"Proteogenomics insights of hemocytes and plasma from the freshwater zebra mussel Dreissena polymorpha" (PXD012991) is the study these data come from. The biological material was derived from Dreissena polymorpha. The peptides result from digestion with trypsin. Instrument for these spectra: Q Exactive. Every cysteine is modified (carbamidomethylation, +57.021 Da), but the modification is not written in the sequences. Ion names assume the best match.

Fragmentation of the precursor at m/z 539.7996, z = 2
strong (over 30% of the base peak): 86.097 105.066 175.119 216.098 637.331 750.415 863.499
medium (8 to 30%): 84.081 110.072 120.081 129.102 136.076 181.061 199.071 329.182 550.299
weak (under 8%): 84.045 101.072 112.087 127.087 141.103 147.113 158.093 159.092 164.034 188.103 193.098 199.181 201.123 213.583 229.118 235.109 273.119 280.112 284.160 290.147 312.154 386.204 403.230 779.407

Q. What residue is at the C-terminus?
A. The residue is arginine (R).

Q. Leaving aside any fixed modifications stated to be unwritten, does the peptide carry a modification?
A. Nope.

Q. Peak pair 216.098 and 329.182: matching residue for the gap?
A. The distance between the peaks is 113.084, which fits the residue mass of leucine or isoleucine (L/I), 113.084.

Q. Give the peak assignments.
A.
| m/z | ion |
|---|---|
| 175.119 | y_1 |
| 290.147 | y_2 |
| 403.230 | y_3 |
| 550.299 | y_4 |
| 637.331 | y_5 |
| 750.415 | y_6 |
| 863.499 | y_7 |
| 216.098 | b_2 |
| 329.182 | b_3 |
| 158.093 | y_1-NH3 |
| 273.119 | y_2-NH3 |
| 386.204 | y_3-NH3 |
| 199.071 | b_2-NH3 |
| 312.154 | b_3-NH3 |
| 188.103 | a_2 |
| 201.123 | int LS |
| 229.118 | int ID |
| 235.109 | int SF |
| 84.045 | immonium Q-NH3 |
| 86.097 | immonium L/I |
| 101.072 | immonium Q |
| 112.087 | immonium R-NH3 |
| 120.081 | immonium F |

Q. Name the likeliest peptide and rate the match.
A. SQLLSFIDR
Reliability: 99%

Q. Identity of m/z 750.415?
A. The peak at m/z 750.415 belongs to y_6, i.e. the last 6 residues (LSFIDR), charge 1+.